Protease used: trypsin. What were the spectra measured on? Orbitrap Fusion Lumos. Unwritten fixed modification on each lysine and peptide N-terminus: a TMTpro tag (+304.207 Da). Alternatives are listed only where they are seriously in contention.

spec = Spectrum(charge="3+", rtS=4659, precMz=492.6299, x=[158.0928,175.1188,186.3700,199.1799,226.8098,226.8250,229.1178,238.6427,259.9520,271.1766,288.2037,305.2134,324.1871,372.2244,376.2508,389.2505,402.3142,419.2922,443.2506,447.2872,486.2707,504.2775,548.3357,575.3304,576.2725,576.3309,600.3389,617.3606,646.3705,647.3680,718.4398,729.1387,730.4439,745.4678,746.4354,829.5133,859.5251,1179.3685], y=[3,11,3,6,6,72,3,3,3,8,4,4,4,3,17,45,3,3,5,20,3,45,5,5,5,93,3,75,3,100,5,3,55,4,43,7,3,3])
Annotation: y1-NH3 = 158.0928, y1 = 175.1188, ID internal = 229.1178, y2-NH3 = 271.1766, y2 = 288.2037, whole tag = 305.2134, y3-NH3 = 372.2244, b1 = 376.2508, y3 = 389.2505, a2 = 419.2922, IIDT internal = 443.2506, b2 = 447.2872, y4-H2O = 486.2707, y4 = 504.2775, a3 = 548.3357, b3 = 576.3309, y5-NH3 = 600.3389, y5 = 617.3606, b4 = 647.3680, a5 = 718.4398, y6 = 730.4439, b5 = 746.4354, y7 = 829.5133, b6 = 859.5251
First choice: AAEAVIIDTIR - high
Modifications: only the fixed ones
Chemical formula: C59[13C]7H115N15[15N]2O20
Precursor mass error: -0.1 ppm
Intensity explained: 82%
Bond coverage: 10 of 10
Stretches of unproven order: none